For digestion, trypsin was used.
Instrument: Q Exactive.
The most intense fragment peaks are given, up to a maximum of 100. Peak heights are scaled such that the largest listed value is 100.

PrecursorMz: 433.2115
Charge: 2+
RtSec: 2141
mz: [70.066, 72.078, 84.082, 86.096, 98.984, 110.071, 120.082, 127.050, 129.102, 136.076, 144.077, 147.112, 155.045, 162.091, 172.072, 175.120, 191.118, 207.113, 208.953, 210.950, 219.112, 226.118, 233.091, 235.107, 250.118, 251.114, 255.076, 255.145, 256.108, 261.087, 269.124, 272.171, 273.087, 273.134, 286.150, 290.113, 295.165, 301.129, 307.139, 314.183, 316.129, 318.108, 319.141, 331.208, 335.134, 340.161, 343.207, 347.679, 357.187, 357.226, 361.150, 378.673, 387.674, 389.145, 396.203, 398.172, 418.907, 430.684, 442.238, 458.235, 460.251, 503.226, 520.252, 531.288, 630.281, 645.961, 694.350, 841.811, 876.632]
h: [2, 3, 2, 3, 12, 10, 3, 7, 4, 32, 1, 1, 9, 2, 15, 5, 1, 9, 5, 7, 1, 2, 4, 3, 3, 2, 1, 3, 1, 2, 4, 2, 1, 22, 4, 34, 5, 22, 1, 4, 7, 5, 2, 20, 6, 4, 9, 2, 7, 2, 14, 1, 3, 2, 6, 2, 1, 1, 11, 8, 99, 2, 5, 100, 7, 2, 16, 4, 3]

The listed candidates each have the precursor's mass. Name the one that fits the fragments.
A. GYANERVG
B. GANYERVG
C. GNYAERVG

C, peptide GNYAERVG.

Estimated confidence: 0.95
Annotation: y(3)+ = 331.208, y(4)+ = 460.251, y(5)+ = 531.288, y(6)+ = 694.350, y(6)++ = 347.679, b(2)+ = 172.072, b(3)+ = 335.134, y(3)-NH3+ = 314.183, y(4)-H2O+ = 442.238, b(2)-NH3+ = 155.045, b(3)-NH3+ = 318.108, b(4)-NH3+ = 389.145, a(2)+ = 144.077, a(3)+ = 307.139, int(YA-CO) = 207.113, int(YA) = 235.107, int(ER) = 286.150, int(AER) = 357.187, int(YAER) = 520.252, Y immonium = 136.076